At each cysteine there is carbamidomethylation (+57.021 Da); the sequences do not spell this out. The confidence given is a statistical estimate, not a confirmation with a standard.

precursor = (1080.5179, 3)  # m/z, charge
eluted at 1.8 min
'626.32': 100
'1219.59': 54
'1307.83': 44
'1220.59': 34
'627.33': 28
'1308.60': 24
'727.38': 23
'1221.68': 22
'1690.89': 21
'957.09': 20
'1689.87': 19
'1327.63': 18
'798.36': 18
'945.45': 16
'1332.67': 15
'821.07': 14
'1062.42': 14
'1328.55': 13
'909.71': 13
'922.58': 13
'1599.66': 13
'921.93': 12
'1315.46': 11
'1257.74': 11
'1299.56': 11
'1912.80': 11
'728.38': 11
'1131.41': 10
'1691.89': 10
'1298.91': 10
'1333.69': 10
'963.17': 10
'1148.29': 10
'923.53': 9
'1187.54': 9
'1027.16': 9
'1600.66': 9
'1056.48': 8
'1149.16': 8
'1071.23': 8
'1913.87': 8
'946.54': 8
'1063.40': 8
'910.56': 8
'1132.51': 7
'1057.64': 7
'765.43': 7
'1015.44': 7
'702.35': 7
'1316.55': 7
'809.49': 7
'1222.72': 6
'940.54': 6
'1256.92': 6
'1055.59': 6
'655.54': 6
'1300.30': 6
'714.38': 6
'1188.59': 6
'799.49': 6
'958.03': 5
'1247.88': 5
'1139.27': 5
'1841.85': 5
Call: EATESEVEQALQNAVNQAPVWFATPPQER (0.90)
Mods: none
Calculated monoisotopic mass: 3238.5531 Da
Precursor error: -6.5 ppm
Intensity explained: 53%
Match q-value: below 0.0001
Measured neutral mass: 3238.532 Da
Peak assignments: {"626.32": "y5+", "627.33": "y5+ 13C", "727.38": "y6+", "728.38": "y6+ 13C", "798.36": "y7+", "799.49": "y7+ 13C", "821.07": "y14++", "945.45": "y8+", "946.54": "y8+ 13C", "957.09": "b18++", "963.17": "y17++", "1027.16": "y18++", "1056.48": "b10-H2O+", "1057.64": "b10-H2O+ 13C", "1131.41": "y9+", "1132.51": "y9+ 13C", "1148.29": "b21++", "1187.54": "b11+", "1188.59": "b11+ 13C", "1256.92": "b23++", "1307.83": "b24++", "1315.46": "b12+", "1316.55": "b12+ 13C", "1327.63": "y11+", "1328.55": "y11+ 13C", "1599.66": "b15+", "1600.66": "b15+ 13C", "1841.85": "b17+", "1912.80": "b18+", "1913.87": "b18+ 13C"}

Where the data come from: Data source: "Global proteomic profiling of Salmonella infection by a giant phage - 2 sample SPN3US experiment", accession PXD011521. Protease used: trypsin. Spectra from LTQ Orbitrap Velos. Low-resolution MS/MS; allow 0.5 m/z on fragment masses.